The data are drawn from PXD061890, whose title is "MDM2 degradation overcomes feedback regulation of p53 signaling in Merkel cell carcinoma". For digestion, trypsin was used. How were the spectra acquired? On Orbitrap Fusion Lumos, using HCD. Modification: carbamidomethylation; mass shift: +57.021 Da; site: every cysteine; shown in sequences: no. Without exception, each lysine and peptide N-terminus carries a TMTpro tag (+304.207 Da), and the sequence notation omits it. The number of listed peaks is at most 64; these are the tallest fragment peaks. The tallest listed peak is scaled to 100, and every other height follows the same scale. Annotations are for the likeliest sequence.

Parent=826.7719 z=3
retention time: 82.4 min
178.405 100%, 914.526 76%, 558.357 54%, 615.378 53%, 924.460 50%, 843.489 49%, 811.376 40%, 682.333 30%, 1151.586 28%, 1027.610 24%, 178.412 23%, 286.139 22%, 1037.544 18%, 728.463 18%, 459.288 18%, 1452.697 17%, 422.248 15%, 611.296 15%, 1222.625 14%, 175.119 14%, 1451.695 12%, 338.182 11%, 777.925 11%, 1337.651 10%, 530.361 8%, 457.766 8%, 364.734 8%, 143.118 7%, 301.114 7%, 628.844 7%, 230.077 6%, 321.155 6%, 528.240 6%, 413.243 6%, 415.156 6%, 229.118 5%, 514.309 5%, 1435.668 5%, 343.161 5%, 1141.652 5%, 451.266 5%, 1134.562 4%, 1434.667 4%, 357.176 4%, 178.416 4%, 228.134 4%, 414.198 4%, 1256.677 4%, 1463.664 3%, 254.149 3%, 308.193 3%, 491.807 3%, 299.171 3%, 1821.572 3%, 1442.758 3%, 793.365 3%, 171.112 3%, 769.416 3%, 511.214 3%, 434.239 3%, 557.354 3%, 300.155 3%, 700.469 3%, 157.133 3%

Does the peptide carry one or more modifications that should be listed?
Modifications to report: none.

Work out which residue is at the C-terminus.
That is arginine (R).

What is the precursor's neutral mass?
Multiplying (m/z − 1.00728) by 3 gives a neutral mass of 2477.294 Da.

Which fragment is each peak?
| m/z | ion |
|---|---|
| 175.119 | y1 +R |
| 338.182 | y2 +Y |
| 451.266 | y3 +I |
| 611.296 | y4 +C |
| 682.333 | y5 +A |
| 811.376 | y6 +E |
| 924.460 | y7 +L |
| 1037.544 | y8 +L |
| 1151.586 | y9 +N |
| 1222.625 | y10 +A |
| 1337.651 | y11 +D |
| 1451.695 | y12 +N |
| 459.288 | b2 +PG |
| 558.357 | b3 +V |
| 615.378 | b4 +G |
| 728.463 | b5 +L |
| 843.489 | b6 +D |
| 914.526 | b7 +A |
| 1027.610 | b8 +I |
| 1141.652 | b9 +N |
| 1256.677 | b10 +D |
| 321.155 | y2-NH3 |
| 434.239 | y3-NH3 |
| 793.365 | y6-H2O |
| 1134.562 | y9-NH3 |
| 1434.667 | y12-NH3 |
| 530.361 | a3 |
| 700.469 | a5 |
| 143.118 | GL-CO internal |
| 171.112 | GL internal |
| 228.134 | IN internal |
| 229.118 | LD internal |
| 230.077 | ND internal |
| 286.139 | GLD internal |
| 299.171 | AIN internal |
| 300.155 | LDA internal |
| 301.114 | NDA internal |
| 343.161 | IND internal |
| 357.176 | GLDA internal |
| 414.198 | DAIN internal |
| 415.156 | NDAN internal |
| 1435.668 | y12-NH3 isotope |
| 1452.697 | y12 isotope |

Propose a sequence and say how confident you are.
PGVGLDAINDANLLEACIYR
Confidence: high, 99%
Other candidates: n/a

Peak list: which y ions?
y1, y2, y3, y4, y5, y6, y7, y8, y9, y10, y11 and y12.

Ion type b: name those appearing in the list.
b2, b3, b4, b5, b6, b7, b8, b9 and b10.